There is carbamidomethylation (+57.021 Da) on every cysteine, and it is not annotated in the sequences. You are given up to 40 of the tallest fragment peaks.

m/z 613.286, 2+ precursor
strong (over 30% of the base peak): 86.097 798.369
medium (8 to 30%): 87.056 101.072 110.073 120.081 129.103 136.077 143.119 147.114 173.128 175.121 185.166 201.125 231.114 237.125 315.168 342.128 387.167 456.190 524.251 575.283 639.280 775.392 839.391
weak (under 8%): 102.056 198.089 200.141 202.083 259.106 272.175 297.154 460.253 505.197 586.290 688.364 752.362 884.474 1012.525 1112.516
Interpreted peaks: 86.097: L/I immonium, 101.072: Q immonium, 120.081: F immonium, 173.128: internal SL-CO, 175.121: y1, 201.125: internal SL, 231.114: a2, 259.106: b2, 387.167: b3, 456.190: b4-H2O, 460.253: y4-CH4SO, 524.251: y4, 575.283: y5-CH4SO, 639.280: y5, 688.364: y6-CH4SO, 752.362: y6, 775.392: y7-CH4SO, 839.391: y7
Putative peptide: [Gln->pyro-Glu]-QFQSLDTTM[Oxidation]R
Chance of being right: 99%
Modifications: cyclisation to pyroglutamate on the N-terminus and oxidation on M9; Elemental formula: C51H80N14O19S; Intensity explained: 58%; Bond coverage: 6 of 9; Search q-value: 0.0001; Protein match: Formimidoyltransferase-cyclodeaminase (FTCD, O95954); Residues: 383-392; Organism: Homo sapiens; Order taken from the database: Q1-F2, T7-M9

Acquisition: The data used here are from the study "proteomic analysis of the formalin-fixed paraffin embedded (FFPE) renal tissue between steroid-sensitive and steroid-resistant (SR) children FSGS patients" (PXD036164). Origin (species): Homo sapiens. Recorded for this sample: material: kidney biopsy, formalin-fixed paraffin-embedded; clinical group: focal segmental glomerulosclerosis (children). Enzyme used for proteolysis: trypsin. Spectra were acquired by HCD fragmentation; the instrument was Q Exactive HF.